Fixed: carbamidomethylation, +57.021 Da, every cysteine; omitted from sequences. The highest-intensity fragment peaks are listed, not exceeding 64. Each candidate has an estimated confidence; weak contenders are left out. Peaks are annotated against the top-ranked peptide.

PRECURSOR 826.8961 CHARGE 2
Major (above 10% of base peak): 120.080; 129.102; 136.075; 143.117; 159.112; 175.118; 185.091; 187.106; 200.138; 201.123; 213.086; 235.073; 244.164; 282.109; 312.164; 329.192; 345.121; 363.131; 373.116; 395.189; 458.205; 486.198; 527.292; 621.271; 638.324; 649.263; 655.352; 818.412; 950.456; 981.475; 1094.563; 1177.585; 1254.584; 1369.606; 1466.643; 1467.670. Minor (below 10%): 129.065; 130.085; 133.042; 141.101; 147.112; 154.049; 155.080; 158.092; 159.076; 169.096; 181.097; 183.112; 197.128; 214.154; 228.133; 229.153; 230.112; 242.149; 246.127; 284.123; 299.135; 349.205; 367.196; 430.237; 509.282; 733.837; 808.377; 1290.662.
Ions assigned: 981.475: y(8) | 527.292: y(5) | 818.412: y(7) | 373.116: int. PDC | 329.192: y(3) | 175.118: y(1) | 213.086: int. PD | 136.075: immonium Y | 1094.563: y(9) | 655.352: y(6) | 486.198: int. PDCI | 1254.584: y(10) | 1369.606: y(11) | 159.112: a(2) | 638.324: y(6)-NH3 | 185.091: int. SP | 187.106: b(2) | 649.263: int. PDCIY | 312.164: y(3)-NH3 | 155.080: int. PG | 733.837: y(12)++ | 133.042: immonium C(cam) | 509.282: y(5)-H2O | 430.237: y(4) | 169.096: b(2)-H2O | 158.092: y(1)-NH3
Best match: VSPDCIYYQPTPGR
Estimated confidence: good
Elemental formula: C73H109N19O23S; Backbone bonds with an ion: 11 of 13; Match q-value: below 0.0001; Neutral mass: 1651.778 Da

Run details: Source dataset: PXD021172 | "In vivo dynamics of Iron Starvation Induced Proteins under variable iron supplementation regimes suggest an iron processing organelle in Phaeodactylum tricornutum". The sample under study is from Phaeodactylum tricornutum. Experimental condition: material: cells. Digest: trypsin. Instrument | Q Exactive Plus.